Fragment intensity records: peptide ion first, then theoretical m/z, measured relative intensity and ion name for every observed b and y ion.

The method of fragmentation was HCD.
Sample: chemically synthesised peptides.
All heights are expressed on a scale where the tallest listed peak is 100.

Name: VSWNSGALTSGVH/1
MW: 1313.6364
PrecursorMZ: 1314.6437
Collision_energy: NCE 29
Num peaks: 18
156.0768 55 y1
255.1452 10 y2
312.1666 34 y3
399.1987 66 y4
487.2299 10 b4
500.2463 100 y5
613.3304 63 y6
684.3675 19 y7
702.3206 22 b7
741.3890 38 y8
815.4046 18 b8
828.4210 50 y9
916.4523 10 b9
942.4639 38 y10
1060.5059 18 b11
1128.5432 35 y11
1159.5742 43 b12
1215.5753 13 y12

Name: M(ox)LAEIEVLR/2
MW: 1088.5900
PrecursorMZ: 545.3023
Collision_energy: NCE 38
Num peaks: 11
175.1190 56 y1
261.1267 25 b2
288.2030 6 y2
332.1638 12 b3
387.2714 12 y3
461.2065 3 b4
516.3140 23 y4
629.3981 35 y5
758.4407 42 y6
829.4778 100 y7
942.5618 14 y8

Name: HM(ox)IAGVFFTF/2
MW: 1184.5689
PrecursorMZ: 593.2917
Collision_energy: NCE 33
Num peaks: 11
166.0863 68 y1
267.1339 55 y2
285.1016 22 b2
313.1600 4 b6^2+
398.1856 9 b3
469.2228 8 b4
510.7522 6 b9^2+
526.2442 16 b5
625.3126 78 b6
772.3810 100 b7
919.4495 31 b8

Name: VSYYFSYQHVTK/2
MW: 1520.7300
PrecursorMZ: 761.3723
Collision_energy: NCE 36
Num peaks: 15
147.1128 15 y1
187.1077 31 b2
248.1605 38 y2
347.2289 20 y3
350.1711 19 b3
431.7245 2 y7^2+
484.2878 69 y4
505.2587 9 y8^2+
612.3464 18 y5
775.4097 32 y6
862.4418 81 y7
1009.5101 100 y8
1172.5735 38 y9
1175.5156 3 b9
1335.6368 9 y10

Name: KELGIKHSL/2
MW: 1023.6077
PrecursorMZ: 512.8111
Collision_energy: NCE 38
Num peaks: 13
110.0706 78 imm(H)
132.1019 62 y1
219.1339 47 y2
258.1448 25 b2
356.1928 100 y3
371.2289 14 b3
447.2638 12 b8^2+
484.2878 37 y4
541.3344 24 b5
654.3933 50 y6
669.4294 16 b6
767.4774 32 y7
896.5200 27 y8

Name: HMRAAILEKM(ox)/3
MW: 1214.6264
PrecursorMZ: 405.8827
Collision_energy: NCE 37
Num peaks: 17
166.0532 66 y1
213.1075 10 b3^2+
248.6261 8 b4^2+
269.1067 14 b2
284.1447 53 b5^2+
294.1482 19 y2
340.6867 54 b6^2+
397.2287 28 b7^2+
423.1908 3 y3
425.2078 9 b3
461.7500 15 b8^2+
496.2449 10 b4
536.2748 5 y4
567.2820 76 b5
680.3661 100 b6
793.4501 27 b7
922.4927 11 b8

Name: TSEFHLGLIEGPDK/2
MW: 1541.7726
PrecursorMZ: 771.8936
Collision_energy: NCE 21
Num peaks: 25
147.1128 3 y1
189.0870 1 b2
318.1296 3 b3
359.1925 2 y3
416.2140 11 y4
465.1980 3 b4
539.7982 5 y10^2+
545.2566 5 y5
602.2569 10 b5
613.3324 9 y11^2+
658.3406 4 y6
677.8537 8 y12^2+
715.3409 17 b6
721.3698 3 y13^2+
771.4247 100 y7
828.4462 20 y8
885.4465 4 b8
941.5302 10 y9
998.5306 4 b9
1078.5891 6 y10
1127.5731 6 b10
1184.5946 1 b11
1225.6576 2 y11
1354.7002 1 y12
1396.6743 2 b13